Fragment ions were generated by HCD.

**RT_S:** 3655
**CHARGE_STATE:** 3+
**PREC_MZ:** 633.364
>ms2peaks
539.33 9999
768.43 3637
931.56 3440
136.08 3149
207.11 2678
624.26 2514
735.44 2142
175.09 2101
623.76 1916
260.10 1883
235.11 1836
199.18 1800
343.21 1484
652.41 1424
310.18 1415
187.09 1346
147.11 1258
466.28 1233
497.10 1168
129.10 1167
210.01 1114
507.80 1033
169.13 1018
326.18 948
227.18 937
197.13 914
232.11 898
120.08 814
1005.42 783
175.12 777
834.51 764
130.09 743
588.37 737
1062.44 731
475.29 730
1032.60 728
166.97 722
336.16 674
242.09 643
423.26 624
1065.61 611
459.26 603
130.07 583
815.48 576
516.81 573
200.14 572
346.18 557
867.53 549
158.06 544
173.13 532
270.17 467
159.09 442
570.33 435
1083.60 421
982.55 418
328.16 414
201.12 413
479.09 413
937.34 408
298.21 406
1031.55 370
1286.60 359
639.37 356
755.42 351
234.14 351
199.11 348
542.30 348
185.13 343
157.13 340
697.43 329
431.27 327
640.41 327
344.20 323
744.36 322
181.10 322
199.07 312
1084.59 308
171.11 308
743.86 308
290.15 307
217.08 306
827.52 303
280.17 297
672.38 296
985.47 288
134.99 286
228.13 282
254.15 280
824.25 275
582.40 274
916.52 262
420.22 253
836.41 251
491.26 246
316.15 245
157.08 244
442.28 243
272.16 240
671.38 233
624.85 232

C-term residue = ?
The residue is arginine (R).

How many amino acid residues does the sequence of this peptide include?
Peptide length = 17 residues.

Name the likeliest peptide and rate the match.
{"VQKLLDAVDTYIPVPAR": "secure"}

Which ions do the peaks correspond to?
136.08: immonium Y; 175.12: y1; 200.14: a2; 228.13: b2; 270.17: y5(2+); 316.15: int VDT; 326.18: y3-NH3; 343.21: y3; 442.28: y4; 539.33: y5; 542.30: b10(2+); 582.40: b5; 652.41: y6; 697.43: b6; 815.48: y7; 867.53: b8; 916.52: y8; 982.55: b9; 1031.55: y9; 1083.60: b10

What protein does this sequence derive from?
Elongation factor Tu, mitochondrial (TUFM, P49411), residues 239 to 255.

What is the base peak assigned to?
m/z 539.33 is labelled y5, which refers to the last 5 residues (PVPAR), charge 1+.

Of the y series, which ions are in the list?
y1, y3, y4, y5, y6, y7, y8 and y9.

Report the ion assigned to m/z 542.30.
The ion observed at m/z 542.30 is b10(2+). It represents the first 10 residues (VQKLLDAVDT), charge 2+.